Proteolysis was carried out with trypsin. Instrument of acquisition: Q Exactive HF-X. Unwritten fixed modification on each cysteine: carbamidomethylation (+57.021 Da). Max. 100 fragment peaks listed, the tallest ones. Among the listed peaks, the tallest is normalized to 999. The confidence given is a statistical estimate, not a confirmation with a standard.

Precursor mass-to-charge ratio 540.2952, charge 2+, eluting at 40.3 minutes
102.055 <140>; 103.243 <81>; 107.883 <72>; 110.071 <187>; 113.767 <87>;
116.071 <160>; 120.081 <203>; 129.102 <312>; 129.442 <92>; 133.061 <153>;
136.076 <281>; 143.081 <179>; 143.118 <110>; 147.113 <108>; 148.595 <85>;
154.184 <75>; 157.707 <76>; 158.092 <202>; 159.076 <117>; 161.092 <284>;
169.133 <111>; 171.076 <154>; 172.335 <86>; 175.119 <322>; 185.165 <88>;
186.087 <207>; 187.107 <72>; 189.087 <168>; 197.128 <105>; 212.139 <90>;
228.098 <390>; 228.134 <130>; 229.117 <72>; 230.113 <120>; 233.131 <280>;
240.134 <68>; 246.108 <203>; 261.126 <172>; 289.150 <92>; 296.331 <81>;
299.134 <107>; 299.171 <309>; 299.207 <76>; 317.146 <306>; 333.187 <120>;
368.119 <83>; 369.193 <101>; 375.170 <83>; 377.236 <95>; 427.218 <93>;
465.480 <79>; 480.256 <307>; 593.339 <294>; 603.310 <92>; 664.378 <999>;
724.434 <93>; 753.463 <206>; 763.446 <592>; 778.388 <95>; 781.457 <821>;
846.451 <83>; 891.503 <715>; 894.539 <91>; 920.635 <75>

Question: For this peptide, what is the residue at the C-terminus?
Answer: Arginine (R)

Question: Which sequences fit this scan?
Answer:
1. STGAVALFSAR | high, 99%

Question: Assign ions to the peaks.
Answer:
  120.081 imm. F
  158.092 y1-NH3
  159.076 int. TG
  161.092 a2
  171.076 b2-H2O
  175.119 y1
  189.087 b2
  228.098 b3-H2O
  228.134 int. GAV
  230.113 int. TGA
  246.108 b3
  289.150 a4
  299.134 b4-H2O
  299.171 int. GAVA
  317.146 b4
  333.187 y3
  480.256 y4
  593.339 y5
  664.378 y6
  763.446 y7
  891.503 y9

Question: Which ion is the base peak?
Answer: The ion y6 gives the peak at m/z 664.378; it corresponds to the last 6 residues (ALFSAR), charge 1+.

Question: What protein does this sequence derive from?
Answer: Leucine--tRNA ligase (leuS, P9WFV1, Mycobacterium tuberculosis), residues 311 to 321.

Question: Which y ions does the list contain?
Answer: y1, y3, y4, y5, y6, y7 and y9.